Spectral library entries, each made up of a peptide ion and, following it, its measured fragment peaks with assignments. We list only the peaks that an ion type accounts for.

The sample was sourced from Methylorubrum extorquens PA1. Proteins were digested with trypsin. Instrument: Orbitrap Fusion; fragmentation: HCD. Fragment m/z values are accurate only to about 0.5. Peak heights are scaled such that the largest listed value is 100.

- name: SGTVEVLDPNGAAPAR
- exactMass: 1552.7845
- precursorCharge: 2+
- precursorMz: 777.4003
Product m/z;norm. int.;Ion
228.21;9;y2-H2O or b3-H2O
229.08;9;y2-NH3 or b3-NH3
246.05;12;b3 or y2
317.20;8;a4
327.19;18;b4-H2O
343.20;19;y3
345.20;5;b4
414.28;12;y4
456.16;21;b5-H2O
457.14;6;b5-H2O iso1
474.28;17;b5
555.22;15;b6-H2O
573.34;17;b6
668.54;7;b7-H2O
753.39;100;y8
754.46;18;y8 iso1
868.52;24;y9
869.61;8;y9 iso1
981.54;41;y10
982.58;13;y10 iso1
1080.61;15;y11
1209.69;14;y12
1210.59;5;y12 iso1
END
Estimated confidence: near certain

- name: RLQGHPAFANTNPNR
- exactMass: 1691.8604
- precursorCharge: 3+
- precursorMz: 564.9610
Product m/z;norm. int.;Ion
129.20;46;a1
380.72;83;b7++
386.22;13;y3
454.24;18;b8++
489.78;25;b9++
500.29;26;y4
547.02;23;b10++
551.25;29;y10++
559.39;28;precursor-H2O+++
592.36;100;b5
593.43;32;b5 iso1
654.63;15;b12++
715.45;30;y6
786.54;27;y7
933.55;32;y8
934.58;14;y8 iso1
END
Estimated confidence: near certain